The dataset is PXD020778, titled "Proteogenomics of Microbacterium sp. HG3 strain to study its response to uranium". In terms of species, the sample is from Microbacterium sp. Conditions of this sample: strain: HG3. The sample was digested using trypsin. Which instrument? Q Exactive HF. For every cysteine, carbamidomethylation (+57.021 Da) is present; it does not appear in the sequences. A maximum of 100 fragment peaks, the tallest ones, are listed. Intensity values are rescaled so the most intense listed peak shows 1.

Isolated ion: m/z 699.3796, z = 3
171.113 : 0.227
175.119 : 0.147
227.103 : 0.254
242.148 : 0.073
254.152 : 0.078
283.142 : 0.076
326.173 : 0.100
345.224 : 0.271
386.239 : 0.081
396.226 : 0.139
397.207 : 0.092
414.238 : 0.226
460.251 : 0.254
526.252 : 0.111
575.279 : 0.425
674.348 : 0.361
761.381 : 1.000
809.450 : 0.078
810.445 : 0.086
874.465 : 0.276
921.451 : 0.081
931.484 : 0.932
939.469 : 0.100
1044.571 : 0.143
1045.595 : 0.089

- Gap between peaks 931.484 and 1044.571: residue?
  The separation is 113.087, consistent with leucine or isoleucine (L/I) at residue mass 113.084.

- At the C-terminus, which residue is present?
  It is arginine (R).

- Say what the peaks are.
  * 175.119 = y1 +R
* 345.224 = y3 +VA
* 460.251 = y4 +D
* 575.279 = y5 +D
* 674.348 = y6 +V
* 761.381 = y7 +S
* 874.465 = y8 +I
* 931.484 = y9 +G
* 1044.571 = y10 +L
* 242.148 = b3 +AGL
* 414.238 = b5 +TA
* 810.445 = b9
* 939.469 = b10 +E
* 396.226 = b5-H2O
* 386.239 = a5
* 171.113 = internal GL
* 227.103 = internal PE
* 326.173 = internal PEV
* 397.207 = internal APEV
* 526.252 = internal PEVAE

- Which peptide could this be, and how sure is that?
  AGLTAPEVAELLGISVDDVAR - very high, 99%